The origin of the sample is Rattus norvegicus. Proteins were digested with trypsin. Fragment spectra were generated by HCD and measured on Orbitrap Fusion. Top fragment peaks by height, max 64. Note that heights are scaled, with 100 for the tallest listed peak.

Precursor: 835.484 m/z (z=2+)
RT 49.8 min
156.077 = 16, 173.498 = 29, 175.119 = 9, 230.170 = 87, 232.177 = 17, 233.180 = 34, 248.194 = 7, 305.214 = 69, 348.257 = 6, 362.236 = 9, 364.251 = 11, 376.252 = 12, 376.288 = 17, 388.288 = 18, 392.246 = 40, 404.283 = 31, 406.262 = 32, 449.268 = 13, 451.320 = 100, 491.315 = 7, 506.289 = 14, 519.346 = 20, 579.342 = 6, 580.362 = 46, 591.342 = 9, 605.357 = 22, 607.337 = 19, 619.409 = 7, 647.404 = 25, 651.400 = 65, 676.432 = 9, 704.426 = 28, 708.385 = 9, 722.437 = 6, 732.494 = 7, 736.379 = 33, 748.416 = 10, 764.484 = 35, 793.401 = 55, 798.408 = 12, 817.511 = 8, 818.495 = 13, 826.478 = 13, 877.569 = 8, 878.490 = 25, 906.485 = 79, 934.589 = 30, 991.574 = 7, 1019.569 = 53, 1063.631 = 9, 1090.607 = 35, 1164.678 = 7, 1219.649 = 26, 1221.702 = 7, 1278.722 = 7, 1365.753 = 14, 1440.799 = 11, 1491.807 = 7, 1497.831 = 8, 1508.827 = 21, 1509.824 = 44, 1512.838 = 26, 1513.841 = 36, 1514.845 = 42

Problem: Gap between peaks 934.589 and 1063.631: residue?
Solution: Measured gap 129.042 versus residue mass 129.043: a match to glutamate (E).

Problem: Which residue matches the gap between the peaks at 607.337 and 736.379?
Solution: For a gap of 129.042, the match is glutamate (E), with residue mass 129.043.

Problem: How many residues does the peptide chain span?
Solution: 11 residues.

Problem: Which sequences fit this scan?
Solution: [TMTpro]-SGGTEGLLAEK[TMTpro] 99%

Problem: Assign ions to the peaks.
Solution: whole tag (305.214); a1 (364.251); b1 (392.246); b2 (449.268); y1 (451.320); b3 (506.289); a4 (579.342); y2 (580.362); b4 (607.337); y3 (651.400); a5 (708.385); b5 (736.379); y4 (764.484); b6 (793.401); precursor-H2O++ (826.478); y5 (877.569); a7 (878.490); b7 (906.485); y6 (934.589); a8 (991.574); b8 (1019.569); y7 (1063.631); b9 (1090.607); y8 (1164.678); b10 (1219.649); y9 (1221.702); y10 (1278.722)

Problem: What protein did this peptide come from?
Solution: Signal recognition particle subunit SRP68 (Srp68, A0A8I6G2B2), residues 334 to 344.